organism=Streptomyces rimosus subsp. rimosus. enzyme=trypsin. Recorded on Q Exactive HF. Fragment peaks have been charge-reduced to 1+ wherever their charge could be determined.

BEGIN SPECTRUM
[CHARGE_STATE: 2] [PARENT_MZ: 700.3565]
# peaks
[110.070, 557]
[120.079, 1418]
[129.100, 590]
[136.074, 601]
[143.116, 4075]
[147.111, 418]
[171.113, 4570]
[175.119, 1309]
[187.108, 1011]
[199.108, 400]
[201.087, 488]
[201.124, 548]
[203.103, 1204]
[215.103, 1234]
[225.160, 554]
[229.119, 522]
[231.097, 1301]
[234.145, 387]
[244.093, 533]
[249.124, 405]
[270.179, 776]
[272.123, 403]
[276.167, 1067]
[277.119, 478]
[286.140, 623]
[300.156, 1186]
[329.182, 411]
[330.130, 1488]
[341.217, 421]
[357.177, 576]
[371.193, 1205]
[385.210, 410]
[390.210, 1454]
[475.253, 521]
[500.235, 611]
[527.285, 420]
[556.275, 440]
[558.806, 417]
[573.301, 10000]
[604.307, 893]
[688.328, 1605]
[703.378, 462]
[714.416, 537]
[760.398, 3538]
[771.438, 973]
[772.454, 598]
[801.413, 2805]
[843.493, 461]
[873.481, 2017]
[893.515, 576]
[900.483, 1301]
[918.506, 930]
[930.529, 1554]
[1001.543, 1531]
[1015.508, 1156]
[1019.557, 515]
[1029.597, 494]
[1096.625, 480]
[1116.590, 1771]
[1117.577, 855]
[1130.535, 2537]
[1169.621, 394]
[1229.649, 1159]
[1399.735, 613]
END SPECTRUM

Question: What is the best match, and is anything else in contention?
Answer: GLVDDVIDPAETR [0.99]

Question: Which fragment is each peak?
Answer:
* 143.12 = a2+
* 171.11 = b2+
* 175.12 = y1+
* 187.11 = int VD-CO
* 201.09 = int AE
* 201.12 = int ID-CO
* 203.10 = int ET-CO
* 215.10 = int VD
* 229.12 = int ID
* 231.10 = int ET
* 270.18 = b3+
* 276.17 = y2+
* 330.13 = int VDD
* 385.21 = b4+
* 500.24 = b5+
* 556.28 = y5-NH3+
* 573.30 = y5+
* 688.33 = y6+
* 801.41 = y7+
* 900.48 = y8+
* 1015.51 = y9+
* 1130.54 = y10+

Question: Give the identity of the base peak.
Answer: m/z 573.301 is due to y5+, that is, the last 5 residues (PAETR), charge 1+.